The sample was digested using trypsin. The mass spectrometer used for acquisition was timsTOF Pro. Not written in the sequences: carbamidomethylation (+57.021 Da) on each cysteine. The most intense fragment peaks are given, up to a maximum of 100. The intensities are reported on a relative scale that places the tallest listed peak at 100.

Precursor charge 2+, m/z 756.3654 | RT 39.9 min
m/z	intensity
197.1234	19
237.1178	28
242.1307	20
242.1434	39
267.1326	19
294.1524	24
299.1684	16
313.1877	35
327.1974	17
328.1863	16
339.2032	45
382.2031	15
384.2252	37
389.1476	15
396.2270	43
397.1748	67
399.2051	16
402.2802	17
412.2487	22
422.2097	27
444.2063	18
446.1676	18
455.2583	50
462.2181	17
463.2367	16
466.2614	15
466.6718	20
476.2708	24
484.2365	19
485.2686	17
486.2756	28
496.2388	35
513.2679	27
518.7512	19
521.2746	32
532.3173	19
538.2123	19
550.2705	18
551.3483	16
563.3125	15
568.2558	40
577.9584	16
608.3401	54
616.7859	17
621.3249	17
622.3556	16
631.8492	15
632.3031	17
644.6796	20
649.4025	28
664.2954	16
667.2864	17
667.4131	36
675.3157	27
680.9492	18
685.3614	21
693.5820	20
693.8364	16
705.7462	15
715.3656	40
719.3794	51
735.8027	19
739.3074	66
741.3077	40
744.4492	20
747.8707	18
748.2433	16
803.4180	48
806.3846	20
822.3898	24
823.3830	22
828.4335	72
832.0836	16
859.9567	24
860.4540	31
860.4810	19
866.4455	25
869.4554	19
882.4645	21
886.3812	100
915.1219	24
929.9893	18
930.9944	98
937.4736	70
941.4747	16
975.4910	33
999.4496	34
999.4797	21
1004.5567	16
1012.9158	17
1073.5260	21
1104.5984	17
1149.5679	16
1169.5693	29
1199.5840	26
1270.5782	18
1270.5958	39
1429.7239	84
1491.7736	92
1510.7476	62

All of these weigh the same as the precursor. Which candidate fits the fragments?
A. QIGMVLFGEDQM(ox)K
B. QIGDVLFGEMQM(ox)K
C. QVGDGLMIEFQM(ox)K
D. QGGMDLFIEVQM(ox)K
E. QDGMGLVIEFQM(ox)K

B, peptide QIGDVLFGEMQM(ox)K. Tally of matched b and y ions: 5 for A, 8 for B, 2 for C, 4 for D and 2 for E.

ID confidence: 98%
Fragment matches: 294.1524 = y2; 299.1684 = b3; 397.1748 = b4-NH3; 422.2097 = y3; 485.2686 = a5; 496.2388 = b5-NH3; 513.2679 = b5; 608.3401 = b6-H2O; 675.3157 = y6-CH4SO; 739.3074 = y6; 886.3812 = y7; 941.4747 = b9-H2O; 999.4496 = y8; 1149.5679 = y10-CH4SO; 1270.5782 = y11
Likely co-fragmented peptide: EAAATMAFGMEALAK/2 at m/z 756.37, with 444.2063 = b5; 719.3794 = y7; 866.4455 = y8; 1169.5693 = y11